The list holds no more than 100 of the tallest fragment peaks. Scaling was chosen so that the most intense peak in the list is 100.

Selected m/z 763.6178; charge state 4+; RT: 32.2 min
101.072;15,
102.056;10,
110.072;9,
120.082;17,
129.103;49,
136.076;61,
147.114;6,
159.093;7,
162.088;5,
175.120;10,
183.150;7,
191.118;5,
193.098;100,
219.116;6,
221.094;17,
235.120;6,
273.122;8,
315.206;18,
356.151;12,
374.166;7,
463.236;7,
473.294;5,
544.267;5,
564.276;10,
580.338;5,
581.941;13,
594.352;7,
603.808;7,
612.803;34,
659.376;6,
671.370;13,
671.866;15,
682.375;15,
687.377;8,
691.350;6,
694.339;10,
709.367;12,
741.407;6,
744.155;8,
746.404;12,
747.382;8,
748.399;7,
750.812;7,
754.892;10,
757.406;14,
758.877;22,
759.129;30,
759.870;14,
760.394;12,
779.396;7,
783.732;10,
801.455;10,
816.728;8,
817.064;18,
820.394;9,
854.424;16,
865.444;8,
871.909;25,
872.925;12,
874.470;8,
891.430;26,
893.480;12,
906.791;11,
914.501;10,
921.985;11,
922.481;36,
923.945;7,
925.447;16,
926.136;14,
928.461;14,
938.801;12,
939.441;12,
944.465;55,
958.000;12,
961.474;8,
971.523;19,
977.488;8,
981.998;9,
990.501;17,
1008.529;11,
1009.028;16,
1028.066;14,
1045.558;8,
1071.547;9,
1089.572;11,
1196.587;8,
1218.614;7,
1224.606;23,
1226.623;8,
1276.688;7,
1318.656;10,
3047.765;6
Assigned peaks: imm E = 102.056 | imm H = 110.072 | imm F = 120.082 | imm Y = 136.076 | y1 = 175.120 | a2 = 193.098 | b2 = 221.094 | int(PEE) = 356.151 | y11^3+ = 463.236 | y4 = 544.267 | y9^2+ = 564.276 | y10-H2O^2+ = 603.808 | y10^2+ = 612.803 | y5 = 691.350 | y11^2+ = 694.339 | parent-H2O^4+ = 759.129 | b15-NH3^2+ = 759.870 | y20^3+ = 816.728 | y20^3+ isotope = 817.064 | y6 = 820.394 | y21^3+ = 854.424 | y14^2+ = 871.909 | y7 = 891.430 | y24^3+ = 925.447 | y15^2+ = 928.461 | y25^3+ = 944.465 | y8 = 990.501 | b12 = 1196.587 | y10 = 1224.606
Candidate sequences:
1) GYGGGVIGRYTDLPEEYPHVAEFHTMR (99%)
PTMs: none | Error: +2.5 ppm | Intensity explained: 46% | Bond coverage: 15 of 26 | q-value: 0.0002 | Species: Acididesulfobacillus acetoxydans | Precursor neutral mass: 3050.442 Da | Residues the ladder does not order: G1-Y2, G4-V6, G8-D12, P14-E16, H24-M26

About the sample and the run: The origin of the sample is Acididesulfobacillus acetoxydans. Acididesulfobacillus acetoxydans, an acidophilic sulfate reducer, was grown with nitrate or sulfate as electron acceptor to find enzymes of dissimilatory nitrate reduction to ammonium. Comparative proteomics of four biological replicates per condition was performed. Conditions of this sample: strain: DSM 29876; material: cells; medium: anoxic basal medium with glycerol and yeast extract; time: mid-exponential phase; treatment: sulfate as electron acceptor (20 mM sulfate). Peptides were produced with trypsin as the protease. MS/MS on Orbitrap Exploris 480, fragmentation by HCD.